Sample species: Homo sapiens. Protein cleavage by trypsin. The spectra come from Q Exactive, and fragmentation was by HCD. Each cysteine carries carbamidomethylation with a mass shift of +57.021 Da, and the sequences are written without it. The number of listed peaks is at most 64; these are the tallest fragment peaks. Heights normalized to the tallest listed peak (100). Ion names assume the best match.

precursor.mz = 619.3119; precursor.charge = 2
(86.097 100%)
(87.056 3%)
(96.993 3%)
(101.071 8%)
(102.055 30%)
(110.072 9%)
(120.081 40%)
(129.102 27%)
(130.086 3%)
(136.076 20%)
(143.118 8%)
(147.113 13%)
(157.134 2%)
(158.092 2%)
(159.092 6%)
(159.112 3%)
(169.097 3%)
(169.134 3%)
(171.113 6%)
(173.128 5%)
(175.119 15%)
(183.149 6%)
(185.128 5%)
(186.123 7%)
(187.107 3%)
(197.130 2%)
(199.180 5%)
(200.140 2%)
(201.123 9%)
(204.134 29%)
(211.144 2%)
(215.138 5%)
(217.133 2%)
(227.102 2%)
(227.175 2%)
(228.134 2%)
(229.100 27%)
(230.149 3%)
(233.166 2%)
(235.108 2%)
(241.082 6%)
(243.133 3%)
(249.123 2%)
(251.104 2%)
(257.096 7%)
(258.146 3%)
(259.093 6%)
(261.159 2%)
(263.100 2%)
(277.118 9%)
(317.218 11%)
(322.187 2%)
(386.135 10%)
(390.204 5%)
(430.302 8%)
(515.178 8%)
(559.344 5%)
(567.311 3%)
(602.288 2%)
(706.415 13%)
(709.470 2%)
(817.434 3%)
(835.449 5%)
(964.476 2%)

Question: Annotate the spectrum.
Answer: [(147.113, "y1"), (204.134, "y2"), (317.218, "y3"), (430.302, "y4"), (559.344, "y5"), (706.415, "y6"), (835.449, "y7"), (129.102, "y1-18"), (130.086, "y1-17"), (186.123, "y2-18"), (187.107, "y2-17"), (143.118, "LG-28 internal"), (171.113, "LG internal"), (199.180, "LL-28 internal"), (215.138, "LE-28 internal"), (227.175, "LL internal"), (241.082, "EE-18 internal"), (243.133, "LE internal"), (249.123, "EF-28 internal"), (259.093, "EE internal"), (277.118, "EF internal"), (390.204, "FEL internal"), (86.097, "immonium L/I"), (102.055, "immonium E"), (120.081, "immonium F")]

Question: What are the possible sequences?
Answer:
1. CLEEFELLGK (secure)